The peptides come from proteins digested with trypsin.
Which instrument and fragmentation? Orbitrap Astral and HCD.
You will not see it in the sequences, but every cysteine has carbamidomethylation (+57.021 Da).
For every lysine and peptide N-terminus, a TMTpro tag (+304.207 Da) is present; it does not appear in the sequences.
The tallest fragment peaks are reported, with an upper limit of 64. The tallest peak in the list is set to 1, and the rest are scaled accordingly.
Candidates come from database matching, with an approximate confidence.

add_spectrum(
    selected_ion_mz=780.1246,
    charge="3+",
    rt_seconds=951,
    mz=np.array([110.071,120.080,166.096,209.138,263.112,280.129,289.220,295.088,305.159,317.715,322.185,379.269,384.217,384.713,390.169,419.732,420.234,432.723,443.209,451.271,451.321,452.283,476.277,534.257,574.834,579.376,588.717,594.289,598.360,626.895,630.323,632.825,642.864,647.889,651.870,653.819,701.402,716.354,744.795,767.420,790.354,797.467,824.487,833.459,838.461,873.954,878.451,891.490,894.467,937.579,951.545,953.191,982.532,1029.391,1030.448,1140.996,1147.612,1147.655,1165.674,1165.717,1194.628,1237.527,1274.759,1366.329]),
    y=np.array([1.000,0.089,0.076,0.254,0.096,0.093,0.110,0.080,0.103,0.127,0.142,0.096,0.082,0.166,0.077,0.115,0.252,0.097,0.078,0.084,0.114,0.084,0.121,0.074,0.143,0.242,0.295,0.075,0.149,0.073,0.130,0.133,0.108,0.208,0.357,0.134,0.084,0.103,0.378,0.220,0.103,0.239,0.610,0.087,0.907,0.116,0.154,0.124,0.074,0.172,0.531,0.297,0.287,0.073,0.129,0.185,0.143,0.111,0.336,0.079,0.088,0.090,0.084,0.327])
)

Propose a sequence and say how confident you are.
1) FSLDALITHVLPFEK | 99%

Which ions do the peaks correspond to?
110.071 immonium H, 120.080 immonium F, 451.321 y(1)+, 452.283 b(1)+, 642.864 b(9)-H2O++, 651.870 b(9)++, 701.402 b(10)++, 767.420 b(4)+, 797.467 b(12)-H2O++, 824.487 y(4)+, 838.461 b(5)+, 937.579 y(5)+, 951.545 b(6)+, 1147.655 b(8)-H2O+, 1165.674 b(8)+, 1274.759 y(8)+

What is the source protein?
Alcohol dehydrogenase 1A (ADH1A, P07327), residues 341 to 355 (shared; other genes: 1).

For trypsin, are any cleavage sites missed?
None present.